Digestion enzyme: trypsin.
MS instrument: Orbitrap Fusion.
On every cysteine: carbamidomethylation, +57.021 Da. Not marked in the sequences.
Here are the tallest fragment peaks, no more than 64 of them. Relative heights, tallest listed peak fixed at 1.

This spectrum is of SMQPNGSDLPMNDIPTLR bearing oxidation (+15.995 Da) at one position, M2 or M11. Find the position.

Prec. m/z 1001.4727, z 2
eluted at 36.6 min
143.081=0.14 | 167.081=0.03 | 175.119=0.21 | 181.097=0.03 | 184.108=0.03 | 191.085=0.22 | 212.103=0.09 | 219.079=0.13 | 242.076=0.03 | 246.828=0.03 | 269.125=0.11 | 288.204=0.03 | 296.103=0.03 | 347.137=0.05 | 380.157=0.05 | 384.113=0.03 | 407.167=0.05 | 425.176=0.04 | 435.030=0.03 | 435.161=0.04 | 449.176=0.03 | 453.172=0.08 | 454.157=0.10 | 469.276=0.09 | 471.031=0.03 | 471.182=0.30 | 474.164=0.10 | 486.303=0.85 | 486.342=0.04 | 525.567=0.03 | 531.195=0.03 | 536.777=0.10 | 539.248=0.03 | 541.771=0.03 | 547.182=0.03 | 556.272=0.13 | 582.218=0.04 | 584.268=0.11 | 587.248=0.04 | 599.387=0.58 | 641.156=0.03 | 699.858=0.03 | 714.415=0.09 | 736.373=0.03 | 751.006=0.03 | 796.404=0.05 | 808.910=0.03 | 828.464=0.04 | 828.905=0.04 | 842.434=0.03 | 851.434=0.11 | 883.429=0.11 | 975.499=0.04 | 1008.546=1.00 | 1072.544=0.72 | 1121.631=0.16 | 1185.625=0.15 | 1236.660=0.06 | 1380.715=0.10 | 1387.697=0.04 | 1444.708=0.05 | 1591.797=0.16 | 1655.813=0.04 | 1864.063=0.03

The modification is on M11: SMQPNGSDLPM[Oxidation]NDIPTLR. What is seen for b2 at 219.079, y9 at 1072.544 and y10 at 1185.625 fits M11 and does not fit M2.

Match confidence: 0.99
What each peak is: 175.119 = y1; 184.108 = PN-CO internal; 191.085 = a2; 212.103 = PN internal; 219.079 = b2; 269.125 = PNG internal; 288.204 = y2; 347.137 = b3; 469.276 = y4-NH3; 471.182 = PNGSD internal; 474.164 = PM[Oxidation]ND internal; 486.303 = y4; 536.777 = y9²⁺; 584.268 = PNGSDL internal; 587.248 = PM[Oxidation]NDI internal; 599.387 = y5; 714.415 = y6; 828.464 = y7; 883.429 = y16-H2O²⁺; 975.499 = y8; 1008.546 = y9-CH4SO; 1072.544 = y9; 1121.631 = y10-CH4SO; 1185.625 = y10; 1236.660 = y11-CH4SO; 1380.715 = y13-CH4SO; 1387.697 = y12; 1444.708 = y13; 1591.797 = y15-CH4SO; 1655.813 = y15